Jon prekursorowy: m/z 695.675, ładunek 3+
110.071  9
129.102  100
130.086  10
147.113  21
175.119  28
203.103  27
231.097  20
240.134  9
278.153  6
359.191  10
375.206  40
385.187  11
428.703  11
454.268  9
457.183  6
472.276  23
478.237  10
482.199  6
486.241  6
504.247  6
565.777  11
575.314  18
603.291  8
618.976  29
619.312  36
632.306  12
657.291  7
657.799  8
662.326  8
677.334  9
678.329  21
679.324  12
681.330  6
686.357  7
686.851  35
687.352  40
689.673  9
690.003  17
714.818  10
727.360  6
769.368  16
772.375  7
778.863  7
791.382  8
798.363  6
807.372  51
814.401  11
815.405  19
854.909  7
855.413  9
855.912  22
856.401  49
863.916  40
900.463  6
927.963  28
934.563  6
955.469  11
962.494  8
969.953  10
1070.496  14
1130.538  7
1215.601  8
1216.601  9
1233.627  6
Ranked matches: {"TEKLGKDGWDVSHQEPMK": "firm, 99%"}
Modified residues: none | Elemental formula: C90H141N25O30S | Theoretical neutral mass: 2083.9997 Da | Intensity explained: 71% | From protein: Non-specific serine/threonine protein kinase (Amuc_1769, B2UMN1) | Protein's organism: Akkermansia muciniphila | Precursor neutral mass: 2084.003 Da | Order not fixed by the main ion series: T1-E2, D7-W9
Fragment matches: {"y1-H2O": 129.102, "y14(2+)": 807.372, "y7": 856.401, "y3": 375.206, "y15(2+)": 863.916, "y16(3+) M+1": 619.312, "y16(3+)": 618.976, "y16(2+)": 927.963, "a2": 203.103, "b4": 472.276, "b15(2+)": 855.912, "y1": 147.113, "b2": 231.097, "precursor-NH3(3+)": 690.003, "y6": 769.368, "y9": 1070.496, "y5": 632.306, "y8": 955.469, "b10(2+)": 565.777, "y6(2+)": 385.187, "y7(2+)": 428.703, "y12(2+)": 714.818, "b17(2+)": 969.953, "y8(2+)": 478.237, "y1-NH3": 130.086, "b3": 359.191, "precursor-H2O(3+)": 689.673, "imm H": 110.071, "y15-H2O(2+) M+1": 855.413, "b4-H2O": 454.268, "b14(2+)": 791.382, "b10": 1130.538, "y13(2+)": 778.863, "y15-H2O(2+)": 854.909, "y4": 504.247, "y4-H2O": 486.241, "b13(2+)": 727.360, "internal-SHQE": 482.199, "y14-H2O(2+)": 798.363, "y2": 278.153}

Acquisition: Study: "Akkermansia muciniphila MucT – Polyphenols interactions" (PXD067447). The sample under study is from Akkermansia muciniphila ATCC BAA-835. Enzyme used for proteolysis: trypsin. Precursors were fragmented using HCD; instrument: Orbitrap Exploris 480.